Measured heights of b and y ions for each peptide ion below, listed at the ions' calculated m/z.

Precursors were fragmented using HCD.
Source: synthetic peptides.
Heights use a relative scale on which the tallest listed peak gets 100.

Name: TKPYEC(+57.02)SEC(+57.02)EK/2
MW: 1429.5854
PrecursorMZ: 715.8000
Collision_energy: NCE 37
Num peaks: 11
147.113 8 y1
230.150 26 b2
390.173 21 b6++
436.186 21 y3
565.229 10 y4
601.229 27 y9++
652.261 22 y5
812.291 38 y6
941.334 57 y7
1104.397 48 y8
1201.450 100 y9

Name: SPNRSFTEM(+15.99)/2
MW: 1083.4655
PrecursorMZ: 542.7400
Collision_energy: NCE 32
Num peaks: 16
166.053 100 y1
185.092 7 b2
295.096 12 y2
345.172 2 b6++
395.696 3 b7++
396.144 9 y3
455.236 15 b4
460.217 6 b8++
499.224 15 y8++
542.268 95 b5
689.337 34 b6
786.345 4 y6
790.384 39 b7
900.388 15 y7
919.427 69 b8
997.441 2 y8

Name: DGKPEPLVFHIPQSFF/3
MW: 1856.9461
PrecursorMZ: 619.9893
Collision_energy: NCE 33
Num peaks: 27
166.086 100 y1
301.151 10 b3
312.653 5 b6++
313.155 44 y2
369.195 2 b7++
418.729 1 b8++
527.246 12 b5
528.245 2 y4
560.793 27 b10++
561.293 14 y9++
617.335 20 b11++
617.835 12 y10++
624.299 4 b6
625.298 4 y5
665.861 5 b12++
666.361 2 y11++
729.891 14 b13++
737.383 9 b7
738.382 3 y6
773.407 12 b14++
836.451 6 b8
846.941 2 b15++
983.520 6 b9
1120.579 5 b10
1121.578 2 y9
1233.663 21 b11
1234.662 11 y10

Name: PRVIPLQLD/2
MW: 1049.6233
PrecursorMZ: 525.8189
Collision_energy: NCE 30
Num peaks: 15
134.045 6 y1
247.129 40 y2
254.161 3 b2
282.187 35 b5++
338.729 13 b6++
353.230 3 b3
375.187 3 y3
402.758 53 b7++
459.300 4 b8++
466.314 51 b4
488.271 1 y4
563.366 2 b5
585.324 13 y5
676.450 48 b6
804.509 100 b7